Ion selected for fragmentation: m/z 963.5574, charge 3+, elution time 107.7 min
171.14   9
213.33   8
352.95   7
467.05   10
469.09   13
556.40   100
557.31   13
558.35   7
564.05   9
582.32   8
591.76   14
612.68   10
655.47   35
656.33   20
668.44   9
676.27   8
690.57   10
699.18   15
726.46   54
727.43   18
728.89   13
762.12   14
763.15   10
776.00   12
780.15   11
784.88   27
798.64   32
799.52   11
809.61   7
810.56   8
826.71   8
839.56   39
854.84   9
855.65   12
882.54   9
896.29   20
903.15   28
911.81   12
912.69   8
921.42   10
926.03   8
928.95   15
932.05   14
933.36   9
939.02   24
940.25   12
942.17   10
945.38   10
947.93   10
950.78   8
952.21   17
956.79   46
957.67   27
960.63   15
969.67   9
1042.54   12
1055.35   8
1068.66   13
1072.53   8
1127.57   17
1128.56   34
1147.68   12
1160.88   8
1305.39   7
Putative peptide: RVGLMVQPFVPTAGAALLDLLAVPVNAR
Assignment confidence: 99%
Modifications: none
Formula: C132H222N36O34S
Calculated monoisotopic mass: 2887.6470 Da
Protein match: Methionine--tRNA ligase (metG, A0AAX3WCV8)
Protein's organism: Methylorubrum extorquens
Fragment matches: 556.40: y5, 726.46: y7, 839.56: y8, 655.47: y6, 798.64: b16²⁺, 1127.57: b10, 699.18: b13²⁺, 911.81: b18²⁺

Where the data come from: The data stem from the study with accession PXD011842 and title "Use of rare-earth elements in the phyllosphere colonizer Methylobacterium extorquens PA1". Biological source: Methylorubrum extorquens PA1. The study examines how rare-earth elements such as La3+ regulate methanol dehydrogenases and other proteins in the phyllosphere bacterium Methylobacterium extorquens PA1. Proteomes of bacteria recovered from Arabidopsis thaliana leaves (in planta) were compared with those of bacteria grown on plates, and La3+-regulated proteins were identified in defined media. Sample conditions: strain: PA1; material: bacterial cells. Digestion: trypsin. Precursors were fragmented using HCD; instrument: Orbitrap Fusion. Fragment tolerance: 0.5 m/z.